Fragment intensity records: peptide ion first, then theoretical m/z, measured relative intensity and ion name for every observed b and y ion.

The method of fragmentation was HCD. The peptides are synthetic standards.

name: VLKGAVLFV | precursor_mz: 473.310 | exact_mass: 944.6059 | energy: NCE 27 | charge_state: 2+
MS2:
- 118.086:34 y1
- 213.160:7 b2
- 265.155:67 y2
- 378.239:3 y3
- 414.771:5 b8++
- 469.313:27 b5
- 568.382:22 b6
- 681.466:100 b7
- 733.461:16 y7
- 828.534:33 b8
- 846.545:4 y8

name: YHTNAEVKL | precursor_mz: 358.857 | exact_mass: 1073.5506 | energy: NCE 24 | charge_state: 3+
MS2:
- 132.102:20 y1
- 180.136:5 y3++
- 258.614:4 b4++
- 260.197:66 y2
- 280.176:8 y5++
- 294.132:3 b5++
- 301.130:55 b2
- 359.265:100 y3
- 402.177:20 b3
- 488.308:44 y4
- 516.220:67 b4
- 559.345:6 y5
- 587.257:63 b5
- 716.300:4 b6

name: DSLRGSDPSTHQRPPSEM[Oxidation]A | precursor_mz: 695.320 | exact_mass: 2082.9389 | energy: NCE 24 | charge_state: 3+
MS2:
- 647.271:4 y6
- 677.314:100 y12++
- 719.345:7 b13++
- 731.332:56 b7

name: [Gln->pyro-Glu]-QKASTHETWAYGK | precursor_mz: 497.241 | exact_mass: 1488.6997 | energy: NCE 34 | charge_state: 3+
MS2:
- 147.113:43 y1
- 204.134:100 y2
- 240.134:55 b2
- 311.171:30 b3
- 312.661:2 y5++
- 318.659:33 b6++
- 367.198:81 y3
- 383.180:27 b7++
- 398.203:8 b4
- 433.704:10 b8++
- 438.235:57 y4
- 496.235:43 y8++
- 499.251:8 b5
- 526.743:9 b9++
- 546.759:18 y9++
- 562.262:5 b10++
- 590.275:26 y10++
- 624.314:36 y5
- 625.794:46 y11++
- 636.310:25 b6
- 725.362:49 y6
- 765.353:8 b7
- 854.404:37 y7
- 866.400:14 b8
- 991.463:6 y8
- 1052.480:6 b9
- 1092.511:3 y9
- 1123.517:14 b10

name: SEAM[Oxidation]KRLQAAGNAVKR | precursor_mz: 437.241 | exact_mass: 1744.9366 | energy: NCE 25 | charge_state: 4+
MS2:
- 175.119:4 y1
- 201.645:2 y3++
- 217.082:21 b2
- 237.163:5 y4++
- 288.119:3 b3
- 303.214:14 y2
- 322.696:2 y6++
- 358.214:1 y7++
- 360.179:1 b6++
- 393.733:4 y8++
- 395.239:7 y11+++
- 402.282:10 y3
- 473.319:4 y4
- 486.949:15 y13+++
- 510.628:100 y14+++
- 514.304:2 y10++
- 516.269:5 b9++
- 551.787:1 b10++
- 553.642:8 y15+++
- 580.298:6 b11++
- 637.320:13 b12++
- 644.384:3 y6
- 656.402:2 y12++
- 672.838:10 b13++
- 715.421:2 y7

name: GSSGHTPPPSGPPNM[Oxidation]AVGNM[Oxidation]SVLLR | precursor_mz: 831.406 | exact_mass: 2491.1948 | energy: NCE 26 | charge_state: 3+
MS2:
- 175.119:11 y1
- 288.203:8 y2
- 361.167:3 b8++
- 401.287:23 y3
- 409.693:3 b9++
- 426.173:4 b5
- 481.720:3 b11++
- 500.355:3 y4
- 502.781:6 y9++
- 527.221:53 b6
- 530.246:12 b12++
- 538.300:4 y10++
- 578.773:3 b13++
- 587.388:9 y5
- 611.818:3 y11++
- 624.274:5 b7
- 635.794:9 b14++
- 709.312:30 b15++
- 717.366:9 y13++
- 721.326:5 b8
- 744.830:21 b16++
- 765.892:87 y14++
- 794.403:34 y15++
- 818.379:3 b9
- 848.466:7 y7
- 886.445:8 y17++
- 905.487:100 y8
- 934.971:9 y18++
- 962.433:55 b11
- 983.498:27 y19++
- 1004.556:37 y9
- 1075.593:32 y10
- 1103.007:3 b23++
- 1222.628:6 y11
- 1270.581:3 b14
- 1336.671:5 y12
- 1433.724:20 y13
- 1488.654:2 b16
- 1587.722:3 b17

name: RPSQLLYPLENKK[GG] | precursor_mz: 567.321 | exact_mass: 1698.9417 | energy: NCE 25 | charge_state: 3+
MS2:
- 261.156:2 y1
- 291.672:7 b5++
- 348.214:15 b6++
- 389.251:2 y2
- 421.740:100 y6++
- 429.745:18 b7++
- 469.252:7 b4
- 478.272:5 b8++
- 503.272:24 y7++
- 582.336:39 b5
- 632.336:20 y4
- 695.420:81 b6
- 745.420:17 y5
- 842.473:84 y6
- 858.483:65 b7
- 1005.536:12 y7